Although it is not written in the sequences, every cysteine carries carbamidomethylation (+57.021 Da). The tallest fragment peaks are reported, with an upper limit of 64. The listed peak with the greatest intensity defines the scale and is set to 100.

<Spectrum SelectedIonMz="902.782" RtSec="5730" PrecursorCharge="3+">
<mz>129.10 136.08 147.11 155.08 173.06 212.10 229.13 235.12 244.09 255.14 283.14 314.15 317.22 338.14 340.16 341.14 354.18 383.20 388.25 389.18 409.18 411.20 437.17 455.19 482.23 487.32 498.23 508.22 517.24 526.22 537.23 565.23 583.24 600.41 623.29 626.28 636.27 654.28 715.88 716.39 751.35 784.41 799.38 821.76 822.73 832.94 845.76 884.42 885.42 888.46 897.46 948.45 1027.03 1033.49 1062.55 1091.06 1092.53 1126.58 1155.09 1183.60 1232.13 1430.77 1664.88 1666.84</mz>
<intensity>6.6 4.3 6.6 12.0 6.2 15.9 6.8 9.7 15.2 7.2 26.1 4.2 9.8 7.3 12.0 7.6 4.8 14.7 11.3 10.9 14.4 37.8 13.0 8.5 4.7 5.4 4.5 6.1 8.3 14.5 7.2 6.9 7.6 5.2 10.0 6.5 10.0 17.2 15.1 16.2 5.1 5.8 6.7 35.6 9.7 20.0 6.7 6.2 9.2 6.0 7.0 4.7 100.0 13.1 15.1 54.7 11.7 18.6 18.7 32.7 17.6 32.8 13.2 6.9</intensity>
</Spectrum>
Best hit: GDAPGGAGAPYQPHPGGYANAAELVAGLK
Estimated confidence: 99%
Other possibilities: -
Modifications: none
Molecular formula: C120H180N34O38
Intensity explained: 80%
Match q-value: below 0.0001
Order not shown by the fragments: G1-D2, P10-Q12, P15-E23, G27-L28
Peak assignments: 1027.03: y20++ | 1091.06: y22++ | 411.20: PGGAGA internal | 821.76: y26+++ | 1430.77: y15+ | 1183.60: y25++ | 283.14: APGG internal | 832.94: y17++ | 1155.09: y24++ | 1126.58: y23++ | 1232.13: y26++ | 654.28: b9+ | 716.39: y15++ isotope | 212.10: PGG internal | 244.09: b3+ | 715.88: y15++ | 1062.55: y21++ | 526.22: b7+ | 1664.88: y17+ | 437.17: b6-H2O+ | 340.16: PGGAG internal | 155.08: PG internal | 388.25: y4+ | 389.18: PYQ internal | 623.29: PYQPH internal | 636.27: b9-H2O+ | 317.22: y3+ | 235.12: PH internal | 455.19: b6+ | 583.24: b8+ | 341.14: b4+ | 565.23: b8-H2O+ | 147.11: y1+ | 129.10: y1-H2O+ | 173.06: b2+ | 508.22: b7-H2O+ | 888.46: y18-NH3++ | 784.41: y16++ | 487.32: y5+ | 600.41: y6+ | 498.23: a7+ | 136.08: Imm-Y

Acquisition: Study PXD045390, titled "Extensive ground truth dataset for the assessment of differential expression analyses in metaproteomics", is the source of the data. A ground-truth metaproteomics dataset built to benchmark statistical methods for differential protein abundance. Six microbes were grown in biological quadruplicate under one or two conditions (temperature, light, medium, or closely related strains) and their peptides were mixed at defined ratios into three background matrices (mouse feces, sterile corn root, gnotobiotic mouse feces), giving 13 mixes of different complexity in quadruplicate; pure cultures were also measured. Protein cleavage by trypsin. Note that the data were acquired on Orbitrap Exploris 480 with HCD fragmentation.